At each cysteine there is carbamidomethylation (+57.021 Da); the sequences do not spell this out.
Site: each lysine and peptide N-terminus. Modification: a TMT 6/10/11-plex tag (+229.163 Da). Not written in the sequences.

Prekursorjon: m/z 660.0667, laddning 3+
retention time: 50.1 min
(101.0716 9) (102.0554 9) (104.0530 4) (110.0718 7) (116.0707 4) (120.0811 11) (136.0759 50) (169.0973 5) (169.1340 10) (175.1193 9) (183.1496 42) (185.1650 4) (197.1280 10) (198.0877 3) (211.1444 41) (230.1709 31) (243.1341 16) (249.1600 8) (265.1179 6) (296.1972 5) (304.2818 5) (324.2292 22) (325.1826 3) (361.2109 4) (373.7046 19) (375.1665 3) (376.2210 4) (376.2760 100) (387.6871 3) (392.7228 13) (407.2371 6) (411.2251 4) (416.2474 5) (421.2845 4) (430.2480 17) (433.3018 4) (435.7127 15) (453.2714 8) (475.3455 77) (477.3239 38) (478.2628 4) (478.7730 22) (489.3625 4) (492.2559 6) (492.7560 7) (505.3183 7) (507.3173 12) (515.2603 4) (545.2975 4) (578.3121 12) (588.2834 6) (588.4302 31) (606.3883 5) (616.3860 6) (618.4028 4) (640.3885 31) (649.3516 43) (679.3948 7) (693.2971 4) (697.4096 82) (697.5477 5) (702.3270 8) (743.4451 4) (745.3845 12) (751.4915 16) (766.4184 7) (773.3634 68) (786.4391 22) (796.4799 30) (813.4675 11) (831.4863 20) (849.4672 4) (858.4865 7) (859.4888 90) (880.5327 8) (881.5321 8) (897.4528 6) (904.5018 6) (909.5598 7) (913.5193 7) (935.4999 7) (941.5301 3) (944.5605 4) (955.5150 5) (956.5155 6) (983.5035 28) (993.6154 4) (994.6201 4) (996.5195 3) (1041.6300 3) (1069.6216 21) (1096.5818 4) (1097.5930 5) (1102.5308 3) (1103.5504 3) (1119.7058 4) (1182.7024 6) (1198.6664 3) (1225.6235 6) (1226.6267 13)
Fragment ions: 376.2760 = y(1) +K; 477.3239 = y(2) +T; 640.3885 = y(3) +Y; 697.4096 = y(4) +G; 796.4799 = y(5) +V; 909.5598 = y(6) +L; 1119.7058 = y(8) +PL; 578.3121 = b(3) +YGQ; 649.3516 = b(4) +A; 859.4888 = b(6) +PL; 1069.6216 = b(8) +PL; 1182.7024 = b(9) +L; 679.3948 = y(4)-H2O; 1041.6300 = a(8); 324.2292 = LPL internal; 421.2845 = PLPL internal; 101.0716 = Imm-Q; 136.0759 = Imm-Y; 230.1709 = tag ion
Candidates, best first:
  YGQAPLPLLVGYTK - confident, 99%
Chemical formula: C89[13C]8H154N18[15N]2O23 | Calculated mass: 1977.1705 Da | Error: +3.9 ppm | Bond coverage: 9 of 13 | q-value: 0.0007 | Source protein: Vitamin D-binding protein (Gc, P04276) | Protein positions: 167-180 | Precursor neutral mass: 1977.178 Da

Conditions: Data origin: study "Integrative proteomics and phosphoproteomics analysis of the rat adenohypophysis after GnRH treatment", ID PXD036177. The biological material was derived from Rattus norvegicus. The sample: material: adenohypophysis; multiplexed conditions: negative control and GnRH (gonadorelin) treated. Digested with trypsin. Spectra were acquired by HCD fragmentation; the instrument was Q Exactive HF.